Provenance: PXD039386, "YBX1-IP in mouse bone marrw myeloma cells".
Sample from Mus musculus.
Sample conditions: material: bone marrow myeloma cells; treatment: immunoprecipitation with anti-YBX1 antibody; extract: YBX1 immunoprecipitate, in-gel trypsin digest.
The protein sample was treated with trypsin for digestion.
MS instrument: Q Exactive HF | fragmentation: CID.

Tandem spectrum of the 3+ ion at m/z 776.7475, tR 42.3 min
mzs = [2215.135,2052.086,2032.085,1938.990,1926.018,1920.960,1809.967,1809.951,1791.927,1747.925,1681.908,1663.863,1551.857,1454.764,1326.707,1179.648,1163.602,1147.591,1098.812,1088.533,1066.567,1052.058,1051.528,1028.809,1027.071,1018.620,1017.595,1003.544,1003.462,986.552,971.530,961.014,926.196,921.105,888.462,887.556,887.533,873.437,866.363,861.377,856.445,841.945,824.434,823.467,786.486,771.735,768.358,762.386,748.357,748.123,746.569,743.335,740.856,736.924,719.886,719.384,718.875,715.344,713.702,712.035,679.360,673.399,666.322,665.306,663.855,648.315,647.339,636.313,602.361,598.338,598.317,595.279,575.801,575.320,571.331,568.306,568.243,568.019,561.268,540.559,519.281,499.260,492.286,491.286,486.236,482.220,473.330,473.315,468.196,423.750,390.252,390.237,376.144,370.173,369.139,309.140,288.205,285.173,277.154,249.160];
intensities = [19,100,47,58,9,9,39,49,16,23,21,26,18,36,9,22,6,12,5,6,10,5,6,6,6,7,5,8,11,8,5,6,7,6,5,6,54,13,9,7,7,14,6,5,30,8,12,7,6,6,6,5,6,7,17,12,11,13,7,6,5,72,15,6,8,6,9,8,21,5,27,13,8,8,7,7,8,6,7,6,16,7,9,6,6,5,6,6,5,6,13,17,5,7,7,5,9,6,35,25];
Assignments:
288.205 y2 +LR
473.315 y3 +K[Carbamidomethyl]
602.361 y4 +E
673.399 y5 +A
786.486 y6 +I
887.533 y7 +T
1179.648 y9 +YE
1326.707 y10 +F
663.855 y10(2+)
1454.764 y11 +Q
1809.951 y14 +QQV
1938.990 y15 +E
2052.086 y16 +L
2215.135 y17 +Y
277.154 b2 +LY
390.237 b3 +L
519.281 b4 +E
647.339 b5 +Q
718.875 y11-H2O(2+)
1663.863 y13-H2O
1791.927 y14-H2O
1920.960 y15-H2O
249.160 a2
491.286 a4
568.243 QFYE internal
Assignment: LYLEQQVQFYETIAEK[Carbamidomethyl]LR
How sure: likely
Alternatives: LYLEQQVQFYETIAE[Carbamidomethyl]KLR, long shot
The site of the modification is ambiguous.
Protein's organism: Mus musculus